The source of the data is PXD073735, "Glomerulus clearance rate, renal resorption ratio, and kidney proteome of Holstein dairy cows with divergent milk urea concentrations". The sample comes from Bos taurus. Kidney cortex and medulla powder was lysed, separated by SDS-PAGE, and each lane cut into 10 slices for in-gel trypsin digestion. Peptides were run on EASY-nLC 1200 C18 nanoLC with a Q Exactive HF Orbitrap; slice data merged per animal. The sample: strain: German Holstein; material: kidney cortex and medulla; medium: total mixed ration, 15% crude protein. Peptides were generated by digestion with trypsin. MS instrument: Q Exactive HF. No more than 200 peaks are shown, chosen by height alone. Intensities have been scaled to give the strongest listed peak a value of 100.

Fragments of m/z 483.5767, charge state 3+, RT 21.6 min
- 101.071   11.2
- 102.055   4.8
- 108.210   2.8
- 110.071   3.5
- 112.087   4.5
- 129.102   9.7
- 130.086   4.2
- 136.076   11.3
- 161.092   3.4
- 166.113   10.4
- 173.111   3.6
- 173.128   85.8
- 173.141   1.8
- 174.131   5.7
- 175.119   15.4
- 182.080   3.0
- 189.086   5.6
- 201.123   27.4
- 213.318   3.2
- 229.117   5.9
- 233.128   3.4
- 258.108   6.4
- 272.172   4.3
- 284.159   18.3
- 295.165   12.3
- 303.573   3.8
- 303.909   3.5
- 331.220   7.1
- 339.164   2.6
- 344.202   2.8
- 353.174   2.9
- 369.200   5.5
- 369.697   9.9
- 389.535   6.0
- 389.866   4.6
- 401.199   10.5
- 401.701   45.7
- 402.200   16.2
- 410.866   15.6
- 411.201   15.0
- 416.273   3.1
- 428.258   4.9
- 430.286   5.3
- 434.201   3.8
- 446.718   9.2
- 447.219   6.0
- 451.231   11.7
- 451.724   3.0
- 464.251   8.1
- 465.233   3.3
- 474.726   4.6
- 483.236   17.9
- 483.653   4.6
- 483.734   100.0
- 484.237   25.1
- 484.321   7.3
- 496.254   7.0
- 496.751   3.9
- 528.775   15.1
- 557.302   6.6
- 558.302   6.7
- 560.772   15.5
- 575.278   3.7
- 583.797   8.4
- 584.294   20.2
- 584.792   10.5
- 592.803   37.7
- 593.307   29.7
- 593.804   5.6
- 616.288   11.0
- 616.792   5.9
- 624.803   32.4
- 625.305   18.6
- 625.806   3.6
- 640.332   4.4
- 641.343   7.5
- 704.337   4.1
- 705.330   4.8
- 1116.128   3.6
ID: TVQEVAEM(ox)DRVR (99%)
Chemical formula: C58H101N19O22S; Error: -0.5 ppm; Cleavages seen: 6 of 11; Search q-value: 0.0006; Taxon: Bos taurus; Observed mass: 1447.708 Da
Matched peaks:
  175.119 y(1)
  430.286 y(3)
  446.718 y(7)^2
  496.254 y(8)^2
  560.772 y(9)^2
  624.803 y(10)^2
  201.123 b(2)
  557.302 b(5)
  464.251 y(8)-CH4SO^2
  528.775 y(9)-CH4SO^2
  592.803 y(10)-CH4SO^2
  616.288 y(10)-NH3^2
  173.128 a(2)
  101.071 Imm-Q
  102.055 Imm-E
  112.087 Imm-R-NH3
  174.131 a(2)+i
  447.219 y(7)^2+i
  593.307 y(10)-CH4SO^2+i
  593.804 y(10)-CH4SO^2+2i
  616.792 y(10)-NH3^2+i
  625.305 y(10)^2+i
  625.806 y(10)^2+2i